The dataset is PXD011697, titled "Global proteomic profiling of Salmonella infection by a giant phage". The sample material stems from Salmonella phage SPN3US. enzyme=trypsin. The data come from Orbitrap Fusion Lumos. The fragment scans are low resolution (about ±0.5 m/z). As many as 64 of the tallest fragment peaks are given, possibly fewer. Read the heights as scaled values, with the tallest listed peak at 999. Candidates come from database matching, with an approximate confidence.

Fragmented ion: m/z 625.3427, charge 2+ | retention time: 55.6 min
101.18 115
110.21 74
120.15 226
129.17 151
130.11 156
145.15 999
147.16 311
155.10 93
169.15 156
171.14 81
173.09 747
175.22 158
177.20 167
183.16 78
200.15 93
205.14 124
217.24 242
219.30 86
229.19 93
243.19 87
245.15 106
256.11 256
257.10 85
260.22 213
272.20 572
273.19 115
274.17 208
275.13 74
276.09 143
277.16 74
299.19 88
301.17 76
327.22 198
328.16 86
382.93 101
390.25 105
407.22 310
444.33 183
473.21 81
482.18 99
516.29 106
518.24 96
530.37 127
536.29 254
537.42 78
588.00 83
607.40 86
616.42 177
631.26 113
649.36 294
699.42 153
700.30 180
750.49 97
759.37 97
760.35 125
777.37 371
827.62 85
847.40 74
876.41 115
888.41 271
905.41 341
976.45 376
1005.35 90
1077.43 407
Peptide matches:
* TATAQQLEFLK [0.99]
Mass error: -0.4 ppm
Bond coverage: 9 of 10
Observed mass: 1248.671 Da
Order not shown by the fragments: T1-A2
Peak labels:
| m/z | ion |
|---|---|
| 120.15 | immonium F |
| 129.17 | y1-H2O |
| 130.11 | y1-NH3 |
| 145.15 | a2 |
| 147.16 | y1 |
| 155.10 | b2-H2O |
| 173.09 | b2 |
| 243.19 | y2-NH3 |
| 256.11 | b3-H2O |
| 260.22 | y2 |
| 274.17 | b3 |
| 327.22 | b4-H2O |
| 390.25 | y3-NH3 |
| 407.22 | y3 |
| 473.21 | b5 |
| 518.24 | y4-H2O |
| 536.29 | y4 |
| 537.42 | y4 iso1 |
| 616.42 | p-H2O++ |
| 649.36 | y5 |
| 759.37 | y6-H2O |
| 760.35 | y6-NH3 |
| 777.37 | y6 |
| 888.41 | y7-NH3 |
| 905.41 | y7 |
| 976.45 | y8 |
| 1077.43 | y9 |